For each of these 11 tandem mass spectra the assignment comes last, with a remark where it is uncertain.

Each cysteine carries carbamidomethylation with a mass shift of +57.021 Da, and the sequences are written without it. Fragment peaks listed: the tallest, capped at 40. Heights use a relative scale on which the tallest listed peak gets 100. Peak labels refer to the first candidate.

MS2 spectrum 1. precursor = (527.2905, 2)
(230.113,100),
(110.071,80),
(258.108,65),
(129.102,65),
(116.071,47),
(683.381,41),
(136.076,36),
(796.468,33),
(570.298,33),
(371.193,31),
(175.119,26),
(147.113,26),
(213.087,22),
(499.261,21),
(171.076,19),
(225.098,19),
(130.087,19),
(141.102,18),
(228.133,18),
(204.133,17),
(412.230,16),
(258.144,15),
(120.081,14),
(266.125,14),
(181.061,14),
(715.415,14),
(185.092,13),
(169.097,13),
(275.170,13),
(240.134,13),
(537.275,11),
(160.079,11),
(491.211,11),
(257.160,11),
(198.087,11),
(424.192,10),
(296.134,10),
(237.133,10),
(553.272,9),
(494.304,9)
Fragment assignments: 147.113 -> y1; 275.170 -> y2; 412.230 -> y3; 499.261 -> y4; 570.298 -> y5; 683.381 -> y6; 796.468 -> y7; 258.108 -> b2; 371.193 -> b3; 129.102 -> y1-18; 130.087 -> y1-17; 257.160 -> y2-18; 258.144 -> y2-17; 553.272 -> y5-17; 230.113 -> a2; 225.098 -> internal-SH; 266.125 -> internal-HQ; 296.134 -> internal-ASH; 424.192 -> internal-ASHQ; 110.071 -> H immonium
Best candidate: NE[+14.0157]LLASHQK, probability 0.90

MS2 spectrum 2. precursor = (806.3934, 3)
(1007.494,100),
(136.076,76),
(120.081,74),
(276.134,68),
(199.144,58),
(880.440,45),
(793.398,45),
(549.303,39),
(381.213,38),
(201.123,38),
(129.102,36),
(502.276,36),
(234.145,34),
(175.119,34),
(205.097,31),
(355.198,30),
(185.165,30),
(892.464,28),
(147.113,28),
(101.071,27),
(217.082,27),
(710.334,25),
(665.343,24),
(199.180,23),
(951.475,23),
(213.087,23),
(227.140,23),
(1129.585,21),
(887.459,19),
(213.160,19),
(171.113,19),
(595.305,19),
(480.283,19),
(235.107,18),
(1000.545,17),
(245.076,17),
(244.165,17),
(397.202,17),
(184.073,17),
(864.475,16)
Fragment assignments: 147.113 -> y1; 234.145 -> y2; 381.213 -> y3; 480.283 -> y4; 595.305 -> y5; 710.334 -> y6; 880.440 -> y8; 951.475 -> y9; 502.276 -> b4; 665.343 -> b5; 793.398 -> b6; 397.202 -> b6^2; 892.464 -> b7; 1007.494 -> b8; 129.102 -> y1-18; 864.475 -> a7; 171.113 -> internal-GL; 217.082 -> internal-TD; 235.107 -> internal-FS; 245.076 -> internal-DE; 101.071 -> Q immonium; 120.081 -> F immonium; 136.076 -> Y immonium
Best candidate: RPTFYQVDITDEAGLDDVFSK as its M+1 isotope, probability 0.99

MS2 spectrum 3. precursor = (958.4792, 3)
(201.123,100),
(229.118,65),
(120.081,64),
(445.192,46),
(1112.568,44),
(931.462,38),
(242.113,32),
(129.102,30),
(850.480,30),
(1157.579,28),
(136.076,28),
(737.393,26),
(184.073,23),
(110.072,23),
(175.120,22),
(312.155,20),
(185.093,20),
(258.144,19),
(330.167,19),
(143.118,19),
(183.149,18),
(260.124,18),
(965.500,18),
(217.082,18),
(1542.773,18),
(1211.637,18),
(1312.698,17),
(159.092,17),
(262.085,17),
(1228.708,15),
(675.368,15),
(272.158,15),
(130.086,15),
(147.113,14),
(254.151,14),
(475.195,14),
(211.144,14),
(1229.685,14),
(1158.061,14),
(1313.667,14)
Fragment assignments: 147.113 -> y1; 675.368 -> y6; 229.118 -> b2; 330.167 -> b3; 445.192 -> b4; 129.102 -> y1-18; 130.086 -> y1-17; 258.144 -> y2-17; 312.155 -> b3-18; 201.123 -> a2; 110.072 -> H immonium; 120.081 -> F immonium
Best candidate: DITDLPPTPITHFSEVETAMAETVQK as its M+3 isotope, probability 0.60; else something else, probability 0.40

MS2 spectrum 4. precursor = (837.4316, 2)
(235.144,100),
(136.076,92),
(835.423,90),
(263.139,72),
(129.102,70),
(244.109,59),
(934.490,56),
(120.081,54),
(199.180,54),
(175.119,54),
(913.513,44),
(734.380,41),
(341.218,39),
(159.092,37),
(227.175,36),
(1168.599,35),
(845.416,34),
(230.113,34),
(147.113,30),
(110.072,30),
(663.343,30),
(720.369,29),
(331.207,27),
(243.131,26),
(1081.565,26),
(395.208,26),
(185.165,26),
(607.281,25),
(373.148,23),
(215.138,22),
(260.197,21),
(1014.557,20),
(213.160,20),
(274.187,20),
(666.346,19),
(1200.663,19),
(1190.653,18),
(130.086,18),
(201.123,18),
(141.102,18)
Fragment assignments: 175.119 -> y1; 663.343 -> y6; 734.380 -> y7; 835.423 -> y8; 934.490 -> y9; 1081.565 -> y10; 1168.599 -> y11; 263.139 -> b2; 235.144 -> a2; 185.165 -> internal-VL-28; 201.123 -> internal-VT; 213.160 -> internal-VL; 120.081 -> F immonium; 136.076 -> Y immonium
Best candidate: YVLESFVTASSNSLR as its M+1 isotope, probability 0.99

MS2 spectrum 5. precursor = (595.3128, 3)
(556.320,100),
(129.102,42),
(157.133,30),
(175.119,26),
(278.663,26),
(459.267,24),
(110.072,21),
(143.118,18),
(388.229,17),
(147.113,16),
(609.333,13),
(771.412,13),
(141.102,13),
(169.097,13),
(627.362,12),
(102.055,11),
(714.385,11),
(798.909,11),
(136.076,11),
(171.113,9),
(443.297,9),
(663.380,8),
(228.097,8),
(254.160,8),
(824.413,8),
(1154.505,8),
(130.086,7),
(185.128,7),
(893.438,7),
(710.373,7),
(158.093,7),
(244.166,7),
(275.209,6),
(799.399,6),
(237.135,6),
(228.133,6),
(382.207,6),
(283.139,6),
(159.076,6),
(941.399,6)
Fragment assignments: 175.119 -> y1; 388.229 -> y4; 459.267 -> y5; 556.320 -> y6; 278.663 -> y6^2; 627.362 -> y7; 714.385 -> y8; 771.412 -> y9; 171.113 -> b2; 609.333 -> b6; 710.373 -> b7; 824.413 -> b9; 158.093 -> y1-17; 893.438 -> b10-18; 143.118 -> a2; 244.166 -> a3; 141.102 -> internal-AP-28; 159.076 -> internal-TG; 169.097 -> internal-AP; 237.135 -> internal-HV; 283.139 -> internal-PAGG; 382.207 -> internal-PAGGV; 110.072 -> H immonium
Best candidate: GLTTHVTGGSTGSAPAGGVR as its M+1 isotope, probability 0.99

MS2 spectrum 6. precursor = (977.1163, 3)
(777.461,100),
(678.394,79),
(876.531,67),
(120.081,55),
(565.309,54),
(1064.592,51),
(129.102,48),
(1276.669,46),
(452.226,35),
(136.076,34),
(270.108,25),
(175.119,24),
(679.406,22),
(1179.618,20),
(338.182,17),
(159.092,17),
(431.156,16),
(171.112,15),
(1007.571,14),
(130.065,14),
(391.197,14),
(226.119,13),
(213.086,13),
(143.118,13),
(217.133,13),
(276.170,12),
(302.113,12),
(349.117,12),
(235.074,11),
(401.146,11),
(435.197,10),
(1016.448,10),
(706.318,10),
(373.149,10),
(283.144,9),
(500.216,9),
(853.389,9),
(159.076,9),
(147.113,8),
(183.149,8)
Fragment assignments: 175.119 -> y1; 338.182 -> y2; 452.226 -> y3; 565.309 -> y4; 678.394 -> y5; 777.461 -> y6; 876.531 -> y7; 1007.571 -> y8; 1064.592 -> y9; 1179.618 -> y10; 1276.669 -> y11; 276.170 -> b2; 391.197 -> b3; 706.318 -> b5; 853.389 -> b6; 1016.448 -> b7; 435.197 -> y3-17; 500.216 -> b7-17^2; 159.076 -> internal-TG; 213.086 -> internal-PD; 235.074 -> internal-SM[+15.9949]; 270.108 -> internal-PDG; 302.113 -> internal-DW; 349.117 -> internal-SM[+15.9949]N; 401.146 -> internal-PDGM; 431.156 -> internal-DWE; 120.081 -> F immonium; 136.076 -> Y immonium; 159.092 -> W immonium
Best candidate: FKDWEFYTGESM[+15.9949]NPDGMVVLLNYR as its M+2 isotope, probability 0.75; else FKDWEFYTGESM[+15.9949]N[+0.9840]PDGMVVLLNYR as its M+1 isotope, probability 0.20
A deamidated peptide is hard to tell from a heavier isotope of the unmodified one.

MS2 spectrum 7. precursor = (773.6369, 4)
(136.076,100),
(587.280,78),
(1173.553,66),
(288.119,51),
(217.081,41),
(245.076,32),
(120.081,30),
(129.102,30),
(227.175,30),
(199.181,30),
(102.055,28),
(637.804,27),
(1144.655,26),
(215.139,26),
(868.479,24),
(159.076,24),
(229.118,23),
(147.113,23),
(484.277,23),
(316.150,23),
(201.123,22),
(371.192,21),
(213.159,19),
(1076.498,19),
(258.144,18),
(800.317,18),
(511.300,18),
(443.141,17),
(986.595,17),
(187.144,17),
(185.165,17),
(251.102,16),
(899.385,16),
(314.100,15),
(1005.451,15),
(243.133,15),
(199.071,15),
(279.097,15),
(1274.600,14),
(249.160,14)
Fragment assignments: 147.113 -> y1; 511.300 -> y4; 1076.498 -> y9; 1173.553 -> y10; 587.280 -> y10^2; 1274.600 -> y11; 637.804 -> y11^2; 227.175 -> b2; 484.277 -> b4; 868.479 -> b8; 129.102 -> y1-18; 258.144 -> y2-17; 199.181 -> a2; 185.165 -> internal-VL-28; 187.144 -> internal-LT-28; 199.071 -> internal-ES-18; 201.123 -> internal-ID-28; 213.159 -> internal-VL; 215.139 -> internal-LT; 217.081 -> internal-ES; 229.118 -> internal-ID; 243.133 -> internal-LE; 245.076 -> internal-DE; 251.102 -> internal-DY-28; 279.097 -> internal-DY; 316.150 -> internal-SEV; 371.192 -> internal-LEQ; 102.055 -> E immonium; 136.076 -> Y immonium
Best candidate: ILEQLGVDYIDESEVLTPADDTYHVQK as its M+1 isotope, probability 0.90

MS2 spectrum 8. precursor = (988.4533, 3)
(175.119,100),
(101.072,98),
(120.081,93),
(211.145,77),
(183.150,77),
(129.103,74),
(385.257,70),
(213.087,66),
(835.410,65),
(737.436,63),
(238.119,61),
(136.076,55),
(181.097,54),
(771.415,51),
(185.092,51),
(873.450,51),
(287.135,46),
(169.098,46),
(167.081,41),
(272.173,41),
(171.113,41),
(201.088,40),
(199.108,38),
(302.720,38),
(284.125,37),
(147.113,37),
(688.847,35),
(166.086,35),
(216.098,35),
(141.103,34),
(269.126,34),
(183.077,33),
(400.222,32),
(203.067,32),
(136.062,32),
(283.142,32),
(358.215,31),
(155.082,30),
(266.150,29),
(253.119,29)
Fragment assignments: 175.119 -> y1; 385.257 -> y3; 835.410 -> y7; 287.135 -> b3; 400.222 -> b4; 737.436 -> y7-98; 269.126 -> b3-18; 283.142 -> internal-PAN; 358.215 -> internal-PLF; 101.072 -> Q immonium; 120.081 -> F immonium; 136.076 -> Y immonium
Best candidate: ASQLASSPLFYEPSS[+79.9663]PANGAAPVSS[+79.9663]PLR as its M+2 isotope, probability 0.15; else ASQLASS[+79.9663]PLFYEPSSPANGAAPVSS[+79.9663]PLR as its M+2 isotope, probability 0.15; else ASQLASSPLFYEPS[+79.9663]SPANGAAPVSS[+79.9663]PLR as its M+2 isotope, probability 0.05; else something else, probability 0.65
The site of the modification is ambiguous.

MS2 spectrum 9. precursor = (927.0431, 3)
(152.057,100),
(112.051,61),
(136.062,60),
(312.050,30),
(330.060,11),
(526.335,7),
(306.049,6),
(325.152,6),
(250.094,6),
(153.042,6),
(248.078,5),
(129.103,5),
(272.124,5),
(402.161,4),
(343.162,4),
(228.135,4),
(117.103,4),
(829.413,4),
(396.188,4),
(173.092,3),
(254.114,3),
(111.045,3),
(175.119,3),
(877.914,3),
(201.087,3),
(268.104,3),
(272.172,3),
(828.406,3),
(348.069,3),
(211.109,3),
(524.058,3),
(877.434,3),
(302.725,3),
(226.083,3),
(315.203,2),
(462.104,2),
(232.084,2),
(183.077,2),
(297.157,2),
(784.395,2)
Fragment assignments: 526.335 -> y5; 228.135 -> b2; 343.162 -> b3; 129.103 -> y1-18; 315.203 -> y3-17; 211.109 -> b2-17; 325.152 -> b3-18; 396.188 -> b4-18
Best candidate: VQDAEATETVS[+79.9663]DADDTDS[+79.9663]GNAPPGKK as its M+1 isotope, probability 0.15; else VQDAEATETVSDADDT[+79.9663]DS[+79.9663]GNAPPGKK as its M+1 isotope, probability 0.10; else VQDAEAT[+79.9663]ETVSDADDTDS[+79.9663]GNAPPGKK as its M+1 isotope, probability 0.05; else VQDAEATET[+79.9663]VSDADDTDS[+79.9663]GNAPPGKK as its M+1 isotope, probability 0.05; else something else, probability 0.65
The site of the modification is ambiguous.

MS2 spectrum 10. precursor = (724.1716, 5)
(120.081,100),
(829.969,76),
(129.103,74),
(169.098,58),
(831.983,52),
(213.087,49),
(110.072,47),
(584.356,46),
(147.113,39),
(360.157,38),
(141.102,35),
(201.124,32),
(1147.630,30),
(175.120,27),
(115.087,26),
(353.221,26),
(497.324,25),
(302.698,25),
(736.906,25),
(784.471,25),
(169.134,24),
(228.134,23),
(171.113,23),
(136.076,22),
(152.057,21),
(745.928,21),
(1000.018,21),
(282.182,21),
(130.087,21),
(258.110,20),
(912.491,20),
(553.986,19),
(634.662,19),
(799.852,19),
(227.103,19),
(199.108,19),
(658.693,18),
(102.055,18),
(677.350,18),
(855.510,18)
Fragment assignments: 147.113 -> y1; 584.356 -> y5; 784.471 -> y7; 855.510 -> y8; 745.928 -> y14^2; 829.969 -> y16^2; 228.134 -> b2; 129.103 -> y1-18; 130.087 -> y1-17; 799.852 -> b15-17^2; 282.182 -> internal-PAL; 353.221 -> internal-APAL; 102.055 -> E immonium; 110.072 -> H immonium
Best candidate: INGDAPSRPQT[+79.9663]PAETLASAPALALNSHASLPSRPK as its M+1 isotope, probability 0.35; else INGDAPS[+79.9663]RPQTPAETLASAPALALNSHASLPSRPK as its M+1 isotope, probability 0.15; else something else, probability 0.50
The site of the modification is ambiguous.

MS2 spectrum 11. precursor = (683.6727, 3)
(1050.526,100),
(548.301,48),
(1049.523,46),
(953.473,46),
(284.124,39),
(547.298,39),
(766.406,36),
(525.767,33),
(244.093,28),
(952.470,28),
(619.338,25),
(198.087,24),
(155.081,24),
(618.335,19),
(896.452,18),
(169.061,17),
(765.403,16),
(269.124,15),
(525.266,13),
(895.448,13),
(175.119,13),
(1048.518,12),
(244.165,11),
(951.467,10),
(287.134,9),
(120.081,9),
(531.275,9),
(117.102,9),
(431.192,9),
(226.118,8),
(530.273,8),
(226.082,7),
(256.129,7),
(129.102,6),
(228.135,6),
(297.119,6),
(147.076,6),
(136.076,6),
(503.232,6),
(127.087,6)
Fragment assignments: 244.165 -> y2; 228.135 -> b2; 951.467 -> b16^2; 129.102 -> y1-18; 431.192 -> b4-17; 120.081 -> F immonium; 136.076 -> Y immonium
Best candidate: VQGYLFEQQNHFANQPK as its M+1 isotope, probability 0.25; else something else, probability 0.75

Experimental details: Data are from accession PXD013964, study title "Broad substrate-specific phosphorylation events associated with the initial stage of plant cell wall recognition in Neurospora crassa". The sample comes from Neurospora crassa. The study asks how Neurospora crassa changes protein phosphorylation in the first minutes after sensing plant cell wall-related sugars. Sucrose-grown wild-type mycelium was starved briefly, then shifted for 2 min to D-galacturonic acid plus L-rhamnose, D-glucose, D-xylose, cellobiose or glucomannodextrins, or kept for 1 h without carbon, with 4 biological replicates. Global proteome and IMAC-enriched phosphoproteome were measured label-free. Mycelia lysed, reduced, alkylated, trypsin digested, C18 desalted; 200 µg peptides enriched for phosphopeptides by Fe3+-NTA IMAC; label-free LC-MS/MS on Q Exactive (HF) for global and phospho-proteome. Peptides were generated by digestion with trypsin.